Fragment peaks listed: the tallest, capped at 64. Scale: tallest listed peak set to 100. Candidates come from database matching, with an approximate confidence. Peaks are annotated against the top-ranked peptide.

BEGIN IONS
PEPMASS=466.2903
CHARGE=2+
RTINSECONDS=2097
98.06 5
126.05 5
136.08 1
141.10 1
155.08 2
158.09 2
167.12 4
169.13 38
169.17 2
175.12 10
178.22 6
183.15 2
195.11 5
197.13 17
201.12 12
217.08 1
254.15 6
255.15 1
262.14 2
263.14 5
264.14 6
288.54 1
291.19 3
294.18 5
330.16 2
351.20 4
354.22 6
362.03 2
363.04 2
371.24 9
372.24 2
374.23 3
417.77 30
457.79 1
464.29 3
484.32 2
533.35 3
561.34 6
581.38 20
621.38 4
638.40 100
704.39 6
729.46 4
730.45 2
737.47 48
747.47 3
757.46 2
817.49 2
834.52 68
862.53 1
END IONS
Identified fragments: 155.08 internal GP, 158.09 y1-17, 167.12 a2, 169.13 internal PV-28, 175.12 y1, 195.11 b2, 197.13 internal PV, 254.15 internal PVG, 291.19 y5^2, 294.18 b3, 351.20 b4, 354.22 y3-17, 371.24 y3, 417.77 y8^2, 464.29 internal PVGPL, 484.32 y4, 561.34 b6, 581.38 y5, 638.40 y6, 737.47 y7, 757.46 b8, 817.49 y8-17, 834.52 y8
Likeliest peptide: PPVGPLPVR 0.99
Calculated mass: 930.5651 Da; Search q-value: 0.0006; Specificity: one end was not made by the enzyme

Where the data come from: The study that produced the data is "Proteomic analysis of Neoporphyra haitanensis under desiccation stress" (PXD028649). The sample derives from Pyropia haitanensis. Sample conditions: material: thalli; treatment: desiccation to 5% relative water content. Digestion enzyme: trypsin. The fragmentation method was HCD, and the measurements were made on Orbitrap Fusion Lumos.